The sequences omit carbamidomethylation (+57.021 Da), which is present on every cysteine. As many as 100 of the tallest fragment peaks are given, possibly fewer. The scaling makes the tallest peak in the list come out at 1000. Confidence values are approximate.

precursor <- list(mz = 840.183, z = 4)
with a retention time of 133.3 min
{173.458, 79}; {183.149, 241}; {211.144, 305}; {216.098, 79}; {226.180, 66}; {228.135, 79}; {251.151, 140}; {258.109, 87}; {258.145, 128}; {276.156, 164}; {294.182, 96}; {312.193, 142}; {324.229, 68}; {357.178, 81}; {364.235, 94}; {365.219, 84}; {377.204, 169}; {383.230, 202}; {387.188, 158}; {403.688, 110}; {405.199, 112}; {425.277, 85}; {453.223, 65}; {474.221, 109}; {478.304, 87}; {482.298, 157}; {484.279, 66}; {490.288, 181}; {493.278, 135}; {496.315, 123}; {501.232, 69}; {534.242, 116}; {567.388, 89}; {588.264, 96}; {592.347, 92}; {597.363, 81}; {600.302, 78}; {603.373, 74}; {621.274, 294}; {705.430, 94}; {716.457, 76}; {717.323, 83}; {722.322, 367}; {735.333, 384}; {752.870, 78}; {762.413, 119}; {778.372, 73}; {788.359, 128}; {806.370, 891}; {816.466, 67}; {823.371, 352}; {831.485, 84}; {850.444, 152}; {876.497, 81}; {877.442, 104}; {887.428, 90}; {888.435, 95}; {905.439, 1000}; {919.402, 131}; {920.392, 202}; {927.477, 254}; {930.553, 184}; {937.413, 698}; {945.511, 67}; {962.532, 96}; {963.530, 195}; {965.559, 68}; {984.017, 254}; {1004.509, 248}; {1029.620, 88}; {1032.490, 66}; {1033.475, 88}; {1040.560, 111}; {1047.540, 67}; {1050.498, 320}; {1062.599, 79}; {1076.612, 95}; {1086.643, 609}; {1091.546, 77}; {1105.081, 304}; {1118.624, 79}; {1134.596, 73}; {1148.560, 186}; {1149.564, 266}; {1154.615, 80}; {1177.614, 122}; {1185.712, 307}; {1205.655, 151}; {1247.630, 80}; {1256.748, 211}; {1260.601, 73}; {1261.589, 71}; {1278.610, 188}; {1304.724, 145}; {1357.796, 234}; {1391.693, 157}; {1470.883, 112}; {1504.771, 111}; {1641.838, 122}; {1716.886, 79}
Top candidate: KTEDGGFAVVSGVQEVIHLIEVLNTTSEEEK - secure
Formula: C146H237N37O53
Monoisotopic mass: 3356.6987 Da
Protein match: Nicotinate phosphoribosyltransferase (pncB, D5RBZ8)
Position in protein: 45-75
Neutral mass: 3356.703 Da
Labelled peaks: 216.10 internal NT; 228.14 internal VQ; 251.15 internal IH; 258.11 internal QE; 258.15 y2-H2O; 276.16 y2; 357.18 internal VQE; 364.24 internal IHL; 387.19 y3-H2O; 403.69 b8 2+; 405.20 y3; 453.22 b9 2+; 474.22 b4; 493.28 internal HLIE; 534.24 y4; 588.26 b6; 621.27 y5; 717.32 b7-H2O; 722.32 y6; 735.33 b7; 752.87 b15 2+; 778.37 a8; 788.36 b8-H2O; 806.37 b8; 823.37 y7; 877.44 a9; 887.43 b9-H2O; 888.44 b9-H2O isotope; 905.44 b9; 919.40 y8-H2O; 920.39 y8-NH3; 927.48 b18 2+; 937.41 y8; 984.02 b19 2+; 1004.51 b10; 1032.49 y9-H2O; 1033.48 y9-NH3; 1040.56 b20 2+; 1047.54 y18-NH3 2+; 1050.50 y9; 1091.55 b11; 1105.08 b21 2+; 1148.56 b12; 1149.56 y10; 1154.62 b22 2+; 1177.61 y21 2+; 1247.63 b13; 1260.60 y11-H2O; 1261.59 y11-NH3; 1278.61 y11; 1391.69 y12; 1504.77 y13; 1641.84 y14; 1716.89 b17
Probably mixed in: LPLTAVGVVDLIITEK, charge 2, m/z 841.01; its peaks: 211.14 b2; 324.23 b3; 377.20 y3; 425.28 b4; 490.29 y4; 496.32 b5; 603.37 y5; 716.46 y6; 831.49 y7; 930.55 y8; 1029.62 y9; 1086.64 y10; 1185.71 y11; 1256.75 y12; 1357.80 y13; 1470.88 y14

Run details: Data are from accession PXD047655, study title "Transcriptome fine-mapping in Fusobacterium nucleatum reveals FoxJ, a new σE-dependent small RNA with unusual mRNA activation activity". Material from Fusobacterium nucleatum subsp. nucleatum ATCC 23726 was analysed. Digestion: trypsin. MS/MS on Orbitrap Fusion, fragmentation by HCD.